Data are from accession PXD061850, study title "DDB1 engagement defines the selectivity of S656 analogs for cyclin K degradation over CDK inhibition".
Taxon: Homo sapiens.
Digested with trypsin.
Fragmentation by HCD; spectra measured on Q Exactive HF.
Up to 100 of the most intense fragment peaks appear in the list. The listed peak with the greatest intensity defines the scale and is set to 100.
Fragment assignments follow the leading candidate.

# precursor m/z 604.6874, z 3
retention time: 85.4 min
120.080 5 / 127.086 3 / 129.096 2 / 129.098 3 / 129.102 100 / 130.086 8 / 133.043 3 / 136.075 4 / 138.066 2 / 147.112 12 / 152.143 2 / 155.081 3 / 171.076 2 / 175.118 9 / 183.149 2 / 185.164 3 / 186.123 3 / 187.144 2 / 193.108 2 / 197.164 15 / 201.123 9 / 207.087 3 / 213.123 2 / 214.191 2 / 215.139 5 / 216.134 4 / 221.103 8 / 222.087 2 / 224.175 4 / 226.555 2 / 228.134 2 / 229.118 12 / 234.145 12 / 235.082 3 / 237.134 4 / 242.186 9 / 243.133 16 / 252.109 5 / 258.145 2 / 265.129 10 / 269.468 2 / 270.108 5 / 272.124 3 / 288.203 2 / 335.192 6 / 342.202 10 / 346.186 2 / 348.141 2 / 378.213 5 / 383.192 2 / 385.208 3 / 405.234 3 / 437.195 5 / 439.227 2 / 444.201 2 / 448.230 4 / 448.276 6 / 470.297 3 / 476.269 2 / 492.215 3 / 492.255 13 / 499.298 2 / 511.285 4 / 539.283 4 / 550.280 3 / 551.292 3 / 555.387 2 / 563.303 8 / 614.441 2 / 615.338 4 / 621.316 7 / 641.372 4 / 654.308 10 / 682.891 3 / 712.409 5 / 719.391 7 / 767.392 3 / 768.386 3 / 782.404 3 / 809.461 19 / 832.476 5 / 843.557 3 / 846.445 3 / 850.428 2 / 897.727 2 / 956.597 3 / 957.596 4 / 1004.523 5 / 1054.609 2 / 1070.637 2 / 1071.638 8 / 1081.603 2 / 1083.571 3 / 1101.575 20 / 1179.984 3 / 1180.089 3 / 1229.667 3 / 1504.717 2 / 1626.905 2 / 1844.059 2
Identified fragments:
  147.112 y1 +K
  234.145 y2 +S
  335.192 y3 +T
  448.276 y4 +L
  563.303 y5 +D
  719.391 y7 +GV
  832.476 y8 +L
  1004.523 y10 +GD
  1101.575 y11 +P
  551.292 y11++
  1229.667 y12 +K
  615.338 y12++
  242.186 b2 +KI
  470.297 b4 +EV
  682.891 b13++
  129.102 y1-H2O
  130.086 y1-NH3
  216.134 y2-H2O
  1083.571 y11-H2O
  712.409 y14-H2O++
  224.175 b2-H2O
  214.191 a2
  270.108 PGD internal
  272.124 GVD internal
  342.202 IEV internal
  383.192 PGDL internal
  385.208 DLGV internal
  539.283 PGDLGV internal
Possible sequences:
1. KIEVIKPGDLGVDLTSK, probability 0.99
Molecular formula: C81H142N20O26; Cleavages seen: 12 of 16; Species: Homo sapiens; Residues the ladder does not order: K1-I2, E3-V4, G8-D9, G11-V12